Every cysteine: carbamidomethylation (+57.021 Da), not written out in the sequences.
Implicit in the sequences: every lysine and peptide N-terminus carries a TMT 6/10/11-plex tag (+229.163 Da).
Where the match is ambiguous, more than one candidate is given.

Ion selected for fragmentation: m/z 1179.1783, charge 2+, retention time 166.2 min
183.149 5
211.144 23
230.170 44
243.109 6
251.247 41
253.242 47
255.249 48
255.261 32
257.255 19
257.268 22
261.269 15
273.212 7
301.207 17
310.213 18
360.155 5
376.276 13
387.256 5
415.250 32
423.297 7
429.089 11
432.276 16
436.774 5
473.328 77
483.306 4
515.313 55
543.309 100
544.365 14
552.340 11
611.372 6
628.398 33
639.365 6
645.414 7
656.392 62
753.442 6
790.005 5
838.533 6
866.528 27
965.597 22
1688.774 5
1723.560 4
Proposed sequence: ANQLPLVIEFTEQTAPK
Reliability: confident
Modifications: only the fixed ones
Chemical formula: C102[13C]8H179N23[15N]2O31
Mass error: +0.5 ppm
Share of listed intensity explained: 68%
Protein: Protein disulfide-isomerase (A0A3Q2CL87)
Organism: Cyprinodon variegatus
Neutral mass: 2356.342 Da
Peak assignments:
183.149 5 LP-CO internal
211.144 23 LP internal
230.170 44 tag ion
243.109 6 NQ internal
251.247 41 ?
253.242 47 ?
255.249 48 ?
255.261 32 ?
257.255 19 ?
257.268 22 ?
261.269 15 ?
273.212 7 a(1)
301.207 17 b(1)
310.213 18 PLV internal
360.155 5 ?
376.276 13 y(1)
387.256 5 a(2)
415.250 32 b(2)
423.297 7 LPLV internal
429.089 11 ?
432.276 16 ?
436.774 5 ?
473.328 77 y(2)
483.306 4 ?
515.313 55 a(3)
543.309 100 b(3)
544.365 14 y(3)
552.340 11 PLVIE internal
611.372 6 ?
628.398 33 a(4)
639.365 6 b(4)-NH3
645.414 7 y(4)
656.392 62 b(4)
753.442 6 b(5)
790.005 5 ?
838.533 6 a(6)
866.528 27 b(6)
965.597 22 b(7)
1688.774 5 ?
1723.560 4 ?

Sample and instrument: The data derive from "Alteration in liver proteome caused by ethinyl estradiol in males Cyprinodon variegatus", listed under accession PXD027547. Species sampled: Cyprinodon variegatus. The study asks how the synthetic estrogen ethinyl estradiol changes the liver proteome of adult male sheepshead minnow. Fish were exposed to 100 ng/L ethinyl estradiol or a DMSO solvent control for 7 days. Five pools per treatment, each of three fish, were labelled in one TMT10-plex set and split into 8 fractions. Sample details: run type: fraction series; material: liver; sex: male; TMT mix: 5 ethinyl estradiol 100 ng/L pools and 5 solvent control (DMSO) pools; time: 7 days exposure. Proteins were cut into peptides with trypsin. The peptides were measured on LTQ Orbitrap Elite.